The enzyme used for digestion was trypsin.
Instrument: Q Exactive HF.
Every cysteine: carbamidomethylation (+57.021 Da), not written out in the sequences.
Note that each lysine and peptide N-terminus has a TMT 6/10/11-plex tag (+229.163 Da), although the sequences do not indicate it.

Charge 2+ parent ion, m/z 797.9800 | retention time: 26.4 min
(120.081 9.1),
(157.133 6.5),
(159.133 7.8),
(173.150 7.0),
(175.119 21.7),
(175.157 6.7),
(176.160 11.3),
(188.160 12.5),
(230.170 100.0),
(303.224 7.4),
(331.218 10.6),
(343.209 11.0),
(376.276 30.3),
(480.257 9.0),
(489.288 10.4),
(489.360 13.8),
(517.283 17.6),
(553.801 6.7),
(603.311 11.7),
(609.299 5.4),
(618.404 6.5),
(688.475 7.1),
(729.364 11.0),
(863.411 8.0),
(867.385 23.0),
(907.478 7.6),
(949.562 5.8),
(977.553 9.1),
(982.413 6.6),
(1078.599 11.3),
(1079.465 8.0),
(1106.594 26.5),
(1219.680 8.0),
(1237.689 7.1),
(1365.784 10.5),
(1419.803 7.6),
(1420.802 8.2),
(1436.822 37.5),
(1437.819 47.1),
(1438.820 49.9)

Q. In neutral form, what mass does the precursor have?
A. It is 1593.945 Da, since (m/z − 1.00728) × 2 gives that value.

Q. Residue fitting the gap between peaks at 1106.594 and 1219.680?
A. Peak-to-peak difference 113.086; matches leucine or isoleucine (L/I), residue mass 113.084.

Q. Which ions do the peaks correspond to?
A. y1 +K = 376.276, y2 +I = 489.360, y3 +E = 618.404, y5 +CE = 907.478, b1 +T = 331.218, b2 +K = 688.475, b4 +CE = 977.553, b5 +E = 1106.594, b5^2 = 553.801, b6 +I = 1219.680, a1 = 303.224, a4 = 949.562, a5 = 1078.599, tag ion = 230.170

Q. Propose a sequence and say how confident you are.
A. TKCEEIK 0.99
Further peaks fit a co-eluting peptide: TGEPDEEEGTFR, 2+, precursor 798.38. Ions: y1 = 175.119, y4 = 480.257, b3 = 517.283, y5 = 609.299, b5 = 729.364, y7 = 867.385, y8 = 982.413, y9 = 1079.465